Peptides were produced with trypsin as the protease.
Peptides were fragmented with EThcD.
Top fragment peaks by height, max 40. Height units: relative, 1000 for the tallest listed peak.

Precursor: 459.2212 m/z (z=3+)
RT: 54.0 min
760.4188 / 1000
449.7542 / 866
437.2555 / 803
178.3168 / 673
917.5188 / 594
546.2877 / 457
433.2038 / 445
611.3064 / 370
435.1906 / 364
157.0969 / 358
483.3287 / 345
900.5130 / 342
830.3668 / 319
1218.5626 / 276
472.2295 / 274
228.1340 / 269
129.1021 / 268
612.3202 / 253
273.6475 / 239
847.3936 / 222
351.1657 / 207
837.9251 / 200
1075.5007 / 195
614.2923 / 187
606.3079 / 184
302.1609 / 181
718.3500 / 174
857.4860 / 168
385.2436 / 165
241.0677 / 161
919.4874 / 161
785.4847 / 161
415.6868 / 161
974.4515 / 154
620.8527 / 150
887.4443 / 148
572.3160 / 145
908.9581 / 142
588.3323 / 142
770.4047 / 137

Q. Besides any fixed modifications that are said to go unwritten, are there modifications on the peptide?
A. Nope.

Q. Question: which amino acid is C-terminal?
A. Arginine (R).

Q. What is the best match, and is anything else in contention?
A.
  FHTDISELEER: 0.99

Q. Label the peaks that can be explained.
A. 273.6475 = y4^2, 302.1609 = c2, 351.1657 = b6^2, 415.6868 = b7^2, 433.2038 = y3, 472.2295 = b8^2, 546.2877 = y4, 614.2923 = b5, 718.3500 = c6, 830.3668 = b7, 847.3936 = c7, 974.4515 = z8, 1075.5007 = z9, 1218.5626 = c10